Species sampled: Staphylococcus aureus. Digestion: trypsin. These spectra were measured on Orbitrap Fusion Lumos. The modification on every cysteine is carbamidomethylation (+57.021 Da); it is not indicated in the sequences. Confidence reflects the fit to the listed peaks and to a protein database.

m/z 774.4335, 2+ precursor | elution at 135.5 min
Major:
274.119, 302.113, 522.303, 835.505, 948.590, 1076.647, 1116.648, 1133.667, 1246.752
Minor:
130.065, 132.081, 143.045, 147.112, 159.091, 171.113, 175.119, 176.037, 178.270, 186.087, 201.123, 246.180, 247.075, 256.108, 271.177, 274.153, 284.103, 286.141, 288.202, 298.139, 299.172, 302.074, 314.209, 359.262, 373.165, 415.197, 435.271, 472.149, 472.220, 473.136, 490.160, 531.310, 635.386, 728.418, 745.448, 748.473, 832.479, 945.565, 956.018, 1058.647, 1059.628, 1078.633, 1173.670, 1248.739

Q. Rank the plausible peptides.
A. DWLGQISLISFLR
Estimated confidence: secure

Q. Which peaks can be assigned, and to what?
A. 175.119 y1 | 288.202 y2 | 435.271 y3 | 522.303 y4 | 635.386 y5 | 748.473 y6 | 835.505 y7 | 948.590 y8 | 1076.647 y9 | 1133.667 y10 | 1246.752 y11 | 302.113 b2 | 415.197 b3 | 472.220 b4 | 271.177 y2-NH3 | 1059.628 y9-NH3 | 1116.648 y10-NH3 | 284.103 b2-H2O | 274.119 a2 | 171.113 LG internal | 186.087 GQ internal | 201.123 IS internal | 299.172 LGQ internal | 314.209 ISL internal | 159.091 Imm-W

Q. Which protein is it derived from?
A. Tyrosine--tRNA ligase (tyrS, Q99TD5), residues 126 to 138.